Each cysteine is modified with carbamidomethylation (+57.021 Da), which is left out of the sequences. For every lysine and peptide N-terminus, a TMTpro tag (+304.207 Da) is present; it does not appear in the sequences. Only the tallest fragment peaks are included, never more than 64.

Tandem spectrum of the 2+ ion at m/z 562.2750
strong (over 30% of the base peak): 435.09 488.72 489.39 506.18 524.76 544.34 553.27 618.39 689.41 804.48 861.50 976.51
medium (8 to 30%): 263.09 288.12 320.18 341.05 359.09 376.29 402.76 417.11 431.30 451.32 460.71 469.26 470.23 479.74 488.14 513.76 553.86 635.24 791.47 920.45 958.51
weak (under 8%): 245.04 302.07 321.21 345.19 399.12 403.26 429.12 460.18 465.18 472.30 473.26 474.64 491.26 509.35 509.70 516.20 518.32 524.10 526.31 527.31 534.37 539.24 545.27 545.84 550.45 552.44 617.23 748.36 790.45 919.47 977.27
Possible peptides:
- ALEADGDE 0.99
Modified residues: only the fixed ones
Matched intensity: 56%
Bond coverage: 7 of 7
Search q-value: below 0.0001
Taxon: Streptomyces formicae
Ions assigned:
| m/z | ion |
|---|---|
| 245.04 | y2-18 |
| 263.09 | y2 |
| 302.07 | y3-18 |
| 320.18 | y3 |
| 376.29 | b1 |
| 417.11 | y4-18 |
| 435.09 | y4 |
| 488.14 | y5-18 |
| 489.39 | b2 |
| 506.18 | y5 |
| 553.27 | precursor-18^2+ |
| 617.23 | y6-18 |
| 618.39 | b3 |
| 635.24 | y6 |
| 689.41 | b4 |
| 748.36 | y7 |
| 804.48 | b5 |
| 861.50 | b6 |
| 958.51 | b7-18 |
| 976.51 | b7 |

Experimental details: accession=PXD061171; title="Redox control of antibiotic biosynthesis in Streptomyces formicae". Sample: Streptomyces formicae. Recorded for this sample: material: whole-cell biomass; medium: SFM agar; time: 5 days growth. Proteins were proteolysed with trypsin. Instrument: Orbitrap Eclipse; fragmentation: CID. MS2 resolution: low (0.5 m/z tolerance).